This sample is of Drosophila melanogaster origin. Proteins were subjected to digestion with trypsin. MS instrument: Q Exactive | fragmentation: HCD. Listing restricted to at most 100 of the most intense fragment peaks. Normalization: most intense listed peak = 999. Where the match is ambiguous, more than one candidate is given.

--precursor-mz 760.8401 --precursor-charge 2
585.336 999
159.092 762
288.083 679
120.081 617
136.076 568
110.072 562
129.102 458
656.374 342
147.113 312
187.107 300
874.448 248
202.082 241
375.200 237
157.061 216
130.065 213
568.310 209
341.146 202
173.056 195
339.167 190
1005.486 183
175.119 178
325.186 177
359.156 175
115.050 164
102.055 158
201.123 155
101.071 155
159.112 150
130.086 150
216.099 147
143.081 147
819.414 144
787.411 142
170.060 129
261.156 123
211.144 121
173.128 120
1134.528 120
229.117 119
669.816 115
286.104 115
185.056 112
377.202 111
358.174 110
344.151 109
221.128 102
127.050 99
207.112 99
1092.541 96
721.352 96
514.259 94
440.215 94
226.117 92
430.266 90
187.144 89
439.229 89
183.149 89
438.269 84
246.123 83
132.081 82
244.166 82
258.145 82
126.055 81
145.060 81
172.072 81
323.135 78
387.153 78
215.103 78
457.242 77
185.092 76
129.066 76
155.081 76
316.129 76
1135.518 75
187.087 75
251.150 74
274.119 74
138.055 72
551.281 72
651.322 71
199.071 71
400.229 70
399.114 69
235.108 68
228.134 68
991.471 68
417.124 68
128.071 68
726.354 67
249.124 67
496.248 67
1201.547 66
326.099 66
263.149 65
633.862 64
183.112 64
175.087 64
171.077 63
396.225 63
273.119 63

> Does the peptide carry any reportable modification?
No reportable modification.

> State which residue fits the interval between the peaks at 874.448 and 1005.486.
The residue matching the gap of 131.038 is methionine (M), residue mass 131.040.

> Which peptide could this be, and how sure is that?
GDDVEMSMAPLNNK, 0.99

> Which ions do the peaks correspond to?
imm. E at 102.055, y1-H2O at 129.102, y1-NH3 at 130.086, a2 at 145.060, y1 at 147.113, b2 at 173.056, y2 at 261.156, b3 at 288.083, internal PLN at 325.186, y3-NH3 at 358.174, a4 at 359.156, y3 at 375.200, b4 at 387.153, internal APLN at 396.225, internal PLNN at 439.229, y5-NH3 at 568.310, y5 at 585.336, y6 at 656.374, y7 at 787.411, y8 at 874.448, y9 at 1005.486, y10 at 1134.528

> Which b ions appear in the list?
b2, b3 and b4.

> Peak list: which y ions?
y1, y2, y3, y5, y6, y7, y8, y9 and y10.

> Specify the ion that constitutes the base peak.
The ion observed at m/z 585.336 is y5. It represents the last 5 residues (PLNNK), charge 1+.

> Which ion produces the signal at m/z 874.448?
Identity of m/z 874.448: y8 - the last 8 residues (SMAPLNNK), charge 1+.